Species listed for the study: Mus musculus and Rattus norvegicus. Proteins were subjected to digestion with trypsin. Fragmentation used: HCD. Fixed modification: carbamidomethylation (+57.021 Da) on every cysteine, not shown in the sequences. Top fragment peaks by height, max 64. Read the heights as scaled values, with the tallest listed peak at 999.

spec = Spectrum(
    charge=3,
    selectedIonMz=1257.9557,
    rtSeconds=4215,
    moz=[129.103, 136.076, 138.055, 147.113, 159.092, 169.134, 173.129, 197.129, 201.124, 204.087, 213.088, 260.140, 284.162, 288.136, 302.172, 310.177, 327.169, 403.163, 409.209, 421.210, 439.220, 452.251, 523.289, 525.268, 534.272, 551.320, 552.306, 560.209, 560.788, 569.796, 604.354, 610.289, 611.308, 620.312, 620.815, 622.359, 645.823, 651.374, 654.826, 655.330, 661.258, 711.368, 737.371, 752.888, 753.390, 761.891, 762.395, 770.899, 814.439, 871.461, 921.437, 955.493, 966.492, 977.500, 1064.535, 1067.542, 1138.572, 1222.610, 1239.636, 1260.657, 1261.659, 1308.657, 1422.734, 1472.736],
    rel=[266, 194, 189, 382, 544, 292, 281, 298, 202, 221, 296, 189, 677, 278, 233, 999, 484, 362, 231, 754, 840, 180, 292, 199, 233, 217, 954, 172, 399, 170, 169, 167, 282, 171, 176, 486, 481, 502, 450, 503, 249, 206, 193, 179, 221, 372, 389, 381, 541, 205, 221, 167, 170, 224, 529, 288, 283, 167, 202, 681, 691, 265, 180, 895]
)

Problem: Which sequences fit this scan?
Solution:
- APGTPVVTENTATSITVTWDSGNPDPVSYYVIEYK (99%)

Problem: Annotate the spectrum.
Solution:
310.177	y2
552.306	y4
1472.736	y12
439.220	y3
421.210	y3-H2O
1261.659	y10 isotope
1260.657	y10
284.162	internal-PVS
159.092	imm. W
814.439	y6
1064.535	y8
651.374	y5
622.359	b7
327.169	b4
147.113	y1
403.163	internal-TWD
197.129	internal-PV
213.088	internal-PD
169.134	internal-PV-CO
523.289	b6
1067.542	b11
1138.572	b12
173.129	internal-VT-CO
288.136	internal-TW
129.103	y1-H2O
1308.657	b14-H2O
302.172	internal-TSI
409.209	internal-PDPV
977.500	y7
551.320	internal-PGTPVV
201.124	internal-VT
1239.636	b13
136.076	imm. Y
260.140	internal-TW-CO
452.251	internal-PGTPV
966.492	b10
604.354	b7-H2O
610.289	internal-PVSYY
1222.610	b13-NH3

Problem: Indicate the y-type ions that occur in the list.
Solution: y1, y2, y3, y4, y5, y6, y7, y8, y10 and y12.

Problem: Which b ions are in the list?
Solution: b4, b6, b7, b10, b11, b12 and b13.

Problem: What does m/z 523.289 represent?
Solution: Ion: b6. m/z: 523.289. Corresponds to the first 6 residues (APGTPV), charge 1+.

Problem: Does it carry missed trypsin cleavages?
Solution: Count: 0.